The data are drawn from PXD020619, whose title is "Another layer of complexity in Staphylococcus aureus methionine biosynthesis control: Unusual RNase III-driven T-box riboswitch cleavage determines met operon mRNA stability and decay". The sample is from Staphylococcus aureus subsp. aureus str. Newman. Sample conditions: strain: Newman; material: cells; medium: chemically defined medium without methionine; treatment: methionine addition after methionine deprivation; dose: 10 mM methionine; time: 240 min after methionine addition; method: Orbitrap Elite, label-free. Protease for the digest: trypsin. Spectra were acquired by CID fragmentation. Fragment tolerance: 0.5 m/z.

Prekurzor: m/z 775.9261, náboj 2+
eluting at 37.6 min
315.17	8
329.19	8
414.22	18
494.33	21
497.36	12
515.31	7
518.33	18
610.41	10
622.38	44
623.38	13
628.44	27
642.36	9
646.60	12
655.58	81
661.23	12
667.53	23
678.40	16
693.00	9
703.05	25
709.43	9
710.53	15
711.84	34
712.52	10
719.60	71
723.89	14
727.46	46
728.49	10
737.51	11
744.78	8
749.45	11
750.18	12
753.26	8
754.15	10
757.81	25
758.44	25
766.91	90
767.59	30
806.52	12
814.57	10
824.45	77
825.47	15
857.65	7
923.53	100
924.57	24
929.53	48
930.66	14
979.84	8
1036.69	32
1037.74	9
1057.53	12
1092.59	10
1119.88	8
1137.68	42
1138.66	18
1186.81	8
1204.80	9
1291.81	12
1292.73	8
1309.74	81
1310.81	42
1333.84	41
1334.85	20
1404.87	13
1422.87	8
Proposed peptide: IKGDTIVSDKFEAK
Est. probability: 99%
Mods: none; Chemical formula: C69H115N17O23; Matched intensity: 76%; Cleavages seen: 12 of 13; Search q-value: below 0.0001; Protein: DUF5067 domain-containing protein (NWMN_0753, A0A0H3K6U8); Species: Staphylococcus aureus; Order not shown by the fragments: G3-D4
Assignments: 923.53 y8, 766.91 prec-H2O++, 655.58 y12++, 1309.74 y12, 824.45 y7, 719.60 y13++, 929.53 b9, 727.46 b7, 622.38 y5, 1310.81 y12 M+1, 1137.68 y10, 1333.84 b12, 1036.69 y9, 628.44 b6, 703.05 b13++, 924.57 y8 M+1, 667.53 b12++, 494.33 y4, 1334.85 b12 M+1, 1138.66 y10 M+1, 414.22 b4, 825.47 y7 M+1, 710.53 b7-NH3 or y13-H2O++, 930.66 b9 M+1, 623.38 y5 M+1, 1404.87 b13, 1057.53 b10, 497.36 b5-H2O, 737.51 y6, 610.41 b6-H2O, 728.49 b7 M+1, 814.57 b8, 709.43 b7-H2O, 1037.74 y9 M+1, 1204.80 b11, 329.19 y3-H2O, 515.31 b5